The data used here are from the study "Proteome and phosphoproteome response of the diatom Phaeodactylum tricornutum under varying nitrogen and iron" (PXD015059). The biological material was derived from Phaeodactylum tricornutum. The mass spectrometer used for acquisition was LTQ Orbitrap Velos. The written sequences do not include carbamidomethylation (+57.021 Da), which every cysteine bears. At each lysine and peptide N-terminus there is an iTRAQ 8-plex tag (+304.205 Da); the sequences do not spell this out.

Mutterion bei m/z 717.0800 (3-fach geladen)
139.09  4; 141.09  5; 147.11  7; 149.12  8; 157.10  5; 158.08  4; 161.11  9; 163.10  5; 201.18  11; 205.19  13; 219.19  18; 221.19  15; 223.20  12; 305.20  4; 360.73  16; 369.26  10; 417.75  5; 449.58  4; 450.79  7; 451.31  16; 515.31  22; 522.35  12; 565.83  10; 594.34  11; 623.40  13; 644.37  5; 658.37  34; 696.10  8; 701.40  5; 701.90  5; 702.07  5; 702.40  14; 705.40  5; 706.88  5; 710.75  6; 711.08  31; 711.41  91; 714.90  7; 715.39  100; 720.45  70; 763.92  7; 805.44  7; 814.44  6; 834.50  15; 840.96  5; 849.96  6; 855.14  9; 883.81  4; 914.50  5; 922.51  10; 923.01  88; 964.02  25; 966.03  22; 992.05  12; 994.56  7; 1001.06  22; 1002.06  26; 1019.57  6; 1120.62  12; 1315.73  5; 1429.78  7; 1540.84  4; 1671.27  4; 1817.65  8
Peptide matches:
* KYETGQNPTAK [99%]
Formula: C74[13C]21H157N24[15N]3O28 | Monoisotopic mass: 2148.2307 Da | Mass error: -5.8 ppm | Explained intensity: 55% | From protein: ATP synthase gamma chain, chloroplastic (ATPC, Q41075) | Neutral mass: 2148.218 Da | Residues whose order the peaks leave open: none
Peak annotations:
360.73  y(4)^2+
369.26  b(1)^2+
417.75  y(5)^2+
450.79  b(2)^2+
451.31  y(1)
515.31  b(3)^2+
522.35  y(2)
565.83  b(4)^2+
594.34  b(5)^2+
623.40  y(3)
658.37  b(6)^2+
711.08  parent-H2O^3+
711.41  parent-NH3^3+
715.39  b(7)^2+
720.45  y(4)
763.92  b(8)^2+
805.44  b(9)-H2O^2+
814.44  b(9)^2+
834.50  y(5)
840.96  b(10)-H2O^2+
849.96  b(10)^2+
1019.57  y(7)
1120.62  y(8)
1315.73  b(6)
1429.78  b(7)